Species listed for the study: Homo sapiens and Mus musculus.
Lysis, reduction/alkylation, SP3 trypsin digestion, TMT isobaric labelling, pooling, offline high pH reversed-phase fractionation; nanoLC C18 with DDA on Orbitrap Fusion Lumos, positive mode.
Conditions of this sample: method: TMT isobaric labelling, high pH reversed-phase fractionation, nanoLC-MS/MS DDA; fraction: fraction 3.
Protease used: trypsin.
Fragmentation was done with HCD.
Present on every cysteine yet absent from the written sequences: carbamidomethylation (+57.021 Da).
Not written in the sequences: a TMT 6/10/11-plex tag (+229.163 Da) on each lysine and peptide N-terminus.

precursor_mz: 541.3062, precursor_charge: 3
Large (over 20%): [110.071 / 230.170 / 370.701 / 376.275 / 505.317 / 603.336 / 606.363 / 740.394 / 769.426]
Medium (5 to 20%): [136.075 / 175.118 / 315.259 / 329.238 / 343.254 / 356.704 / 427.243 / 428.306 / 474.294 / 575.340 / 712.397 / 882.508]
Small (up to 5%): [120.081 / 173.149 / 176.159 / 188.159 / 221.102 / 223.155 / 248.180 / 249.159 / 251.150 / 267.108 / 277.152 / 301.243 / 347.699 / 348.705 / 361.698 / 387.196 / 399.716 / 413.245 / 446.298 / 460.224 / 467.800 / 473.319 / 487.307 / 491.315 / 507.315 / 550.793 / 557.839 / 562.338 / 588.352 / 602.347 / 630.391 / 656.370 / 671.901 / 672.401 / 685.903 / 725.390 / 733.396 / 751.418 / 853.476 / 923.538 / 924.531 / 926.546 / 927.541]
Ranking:
  LMEHLYTEK | secure
Formula: C68[13C]8H122N14[15N]2O20S
Precursor mass error: +1.0 ppm
Explained intensity: 83%
Measured neutral mass: 1620.897 Da
Order not shown by the fragments: none
Fragment annotation: 110.071 (imm. H) | 136.075 (imm. Y) | 223.155 (int HL-CO) | 230.170 (whole tag) | 249.159 (int LY-CO) | 251.150 (int HL) | 267.108 (int EH) | 277.152 (int LY) | 315.259 (a1) | 343.254 (b1) | 361.698 (b4-H2O^2+) | 370.701 (b4^2+) | 376.275 (y1) | 427.243 (b5^2+) | 446.298 (a2) | 474.294 (b2) | 487.307 (y2-H2O) | 505.317 (y2) | 575.340 (a3) | 588.352 (y3-H2O) | 603.336 (b3) | 606.363 (y3) | 712.397 (a4) | 740.394 (b4) | 751.418 (y4-H2O) | 769.426 (y4) | 853.476 (b5) | 882.508 (y5)